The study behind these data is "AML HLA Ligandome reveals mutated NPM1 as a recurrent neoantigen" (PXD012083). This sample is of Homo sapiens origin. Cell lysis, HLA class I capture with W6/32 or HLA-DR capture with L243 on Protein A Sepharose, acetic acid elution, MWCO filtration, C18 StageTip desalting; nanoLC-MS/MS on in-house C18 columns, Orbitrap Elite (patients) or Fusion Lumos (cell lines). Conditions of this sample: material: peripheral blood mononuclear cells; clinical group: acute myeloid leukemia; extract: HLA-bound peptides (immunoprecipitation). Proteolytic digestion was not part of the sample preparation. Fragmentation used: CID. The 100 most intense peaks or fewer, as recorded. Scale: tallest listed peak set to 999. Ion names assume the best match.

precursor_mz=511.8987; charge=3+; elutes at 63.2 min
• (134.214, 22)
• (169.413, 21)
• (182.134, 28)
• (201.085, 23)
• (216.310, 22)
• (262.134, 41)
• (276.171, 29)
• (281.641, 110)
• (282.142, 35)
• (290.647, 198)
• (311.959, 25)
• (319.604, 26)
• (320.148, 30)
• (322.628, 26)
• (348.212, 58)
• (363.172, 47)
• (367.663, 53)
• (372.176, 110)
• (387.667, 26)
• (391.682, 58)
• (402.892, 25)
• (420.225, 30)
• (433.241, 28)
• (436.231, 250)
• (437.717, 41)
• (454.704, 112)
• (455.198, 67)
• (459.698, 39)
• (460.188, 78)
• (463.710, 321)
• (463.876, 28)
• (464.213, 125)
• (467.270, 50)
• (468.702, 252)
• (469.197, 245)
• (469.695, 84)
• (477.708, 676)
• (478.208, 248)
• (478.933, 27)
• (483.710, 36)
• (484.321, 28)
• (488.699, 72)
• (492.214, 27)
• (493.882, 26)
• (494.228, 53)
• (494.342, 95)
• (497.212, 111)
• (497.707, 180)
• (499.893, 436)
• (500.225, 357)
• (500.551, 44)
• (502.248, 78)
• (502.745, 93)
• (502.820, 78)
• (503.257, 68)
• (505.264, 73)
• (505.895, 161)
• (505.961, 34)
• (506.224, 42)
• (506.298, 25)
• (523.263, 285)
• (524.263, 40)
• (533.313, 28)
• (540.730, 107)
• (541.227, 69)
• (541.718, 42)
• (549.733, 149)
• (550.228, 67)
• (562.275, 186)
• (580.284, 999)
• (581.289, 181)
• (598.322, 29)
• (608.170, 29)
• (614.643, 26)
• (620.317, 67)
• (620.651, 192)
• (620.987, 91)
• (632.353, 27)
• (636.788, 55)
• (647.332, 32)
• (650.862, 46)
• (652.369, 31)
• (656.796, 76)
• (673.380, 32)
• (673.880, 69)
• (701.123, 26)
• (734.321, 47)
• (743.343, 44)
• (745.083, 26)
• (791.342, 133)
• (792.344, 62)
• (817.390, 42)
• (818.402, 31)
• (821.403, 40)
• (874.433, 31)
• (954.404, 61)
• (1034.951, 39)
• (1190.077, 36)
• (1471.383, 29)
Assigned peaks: y5 2+ 262.134, y6-H2O 2+ 281.641, y6-H2O 2+ iso1 282.142, y6 2+ 290.647, y7-H2O 2+ 363.172, b7 2+ 367.663, y7 2+ 372.176, b8-NH3 2+ 387.667, y8-H2O 2+ 391.682, y4 436.231, b9-H2O 2+ 468.702, b9-NH3 2+ 469.197, b9-NH3 2+ iso1 469.695, b9 2+ 477.708, b9 2+ iso1 478.208, b10-H2O 2+ 497.212, b10-NH3 2+ 497.707, precursor-H2O 3+ 505.895, y5 523.263, y5 iso1 524.263, b11-H2O 2+ 540.730, b11-H2O 2+ iso1 541.227, b11 2+ 549.733, y12-NH3 2+ 550.228, y6-H2O 562.275, y6 580.284, y6 iso1 581.289, y13 2+ 636.788, b7 734.321, y7 743.343, b8 791.342, b8 iso1 792.344, b9 954.404
Call: NFRGGSDGYGSGRGF (0.90)
Formula: C65H92N22O22
Calculated monoisotopic mass: 1532.6757 Da
Precursor mass error: -0.9 ppm
Share of listed intensity explained: 57%
Bond coverage: 6 of 14
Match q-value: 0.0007
From protein: Heterogeneous nuclear ribonucleoproteins A2/B1 (HNRNPA2B1, P22626)
Residues: 226-240
Measured neutral mass: 1532.674 Da
Order not shown by the fragments: N1-F2, R3-D7, G12-F15